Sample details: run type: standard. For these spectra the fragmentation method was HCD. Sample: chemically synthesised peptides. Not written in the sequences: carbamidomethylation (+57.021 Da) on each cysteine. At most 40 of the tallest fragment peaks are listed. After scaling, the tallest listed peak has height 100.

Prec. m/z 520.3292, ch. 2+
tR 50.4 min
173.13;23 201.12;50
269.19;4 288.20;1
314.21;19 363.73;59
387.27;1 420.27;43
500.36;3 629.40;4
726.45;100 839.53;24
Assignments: 173.13: a2, 201.12: b2, 288.20: y2, 314.21: b3, 363.73: y6 2+, 387.27: y3, 420.27: y7 2+, 500.36: y4, 629.40: y5, 726.45: y6, 839.53: y7
Ranked matches:
1. SILPELVLR | 99%
Molecular formula: C48H86N12O13 | Calculated monoisotopic mass: 1038.6437 Da | Precursor neutral mass: 1038.644 Da | Residues the ladder does not order: S1-I2, L8-R9